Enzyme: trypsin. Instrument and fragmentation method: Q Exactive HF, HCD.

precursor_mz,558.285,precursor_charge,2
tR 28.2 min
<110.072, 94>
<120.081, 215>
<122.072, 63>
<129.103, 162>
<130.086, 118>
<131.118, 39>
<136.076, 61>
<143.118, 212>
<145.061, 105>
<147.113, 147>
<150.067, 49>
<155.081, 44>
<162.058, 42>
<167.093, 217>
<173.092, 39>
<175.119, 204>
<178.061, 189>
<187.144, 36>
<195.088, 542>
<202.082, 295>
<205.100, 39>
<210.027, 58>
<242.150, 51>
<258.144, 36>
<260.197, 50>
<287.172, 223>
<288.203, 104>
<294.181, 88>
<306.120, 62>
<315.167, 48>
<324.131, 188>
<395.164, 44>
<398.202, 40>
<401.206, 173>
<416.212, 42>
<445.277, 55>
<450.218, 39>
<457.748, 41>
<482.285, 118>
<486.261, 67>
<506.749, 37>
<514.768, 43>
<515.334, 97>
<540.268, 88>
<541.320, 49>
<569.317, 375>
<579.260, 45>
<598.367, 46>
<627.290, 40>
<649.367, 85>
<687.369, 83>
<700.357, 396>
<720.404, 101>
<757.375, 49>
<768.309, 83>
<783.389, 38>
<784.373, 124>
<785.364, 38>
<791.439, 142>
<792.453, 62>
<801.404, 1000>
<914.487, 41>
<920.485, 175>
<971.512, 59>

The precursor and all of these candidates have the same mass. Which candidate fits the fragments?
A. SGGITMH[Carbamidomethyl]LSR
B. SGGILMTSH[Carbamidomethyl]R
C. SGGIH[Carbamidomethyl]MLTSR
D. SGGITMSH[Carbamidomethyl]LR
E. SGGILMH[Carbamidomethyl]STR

Option: D; peptide: SGGITMSH[Carbamidomethyl]LR. Matching the b and y ions to the spectrum gives 14 for A, 11 for B, 11 for C, 16 for D and 11 for E.

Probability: 90%
Ion assignments: 175.119 (y_1), 288.203 (y_2), 482.285 (y_3), 569.317 (y_4), 700.357 (y_5), 801.404 (y_6), 401.206 (y_6(2+)), 914.487 (y_7), 457.748 (y_7(2+)), 971.512 (y_8), 486.261 (y_8(2+)), 514.768 (y_9(2+)), 145.061 (b_2), 202.082 (b_3), 315.167 (b_4), 416.212 (b_5), 783.389 (y_6-H2O), 784.373 (y_6-NH3), 398.202 (b_5-H2O), 287.172 (a_4), 110.072 (imm(H))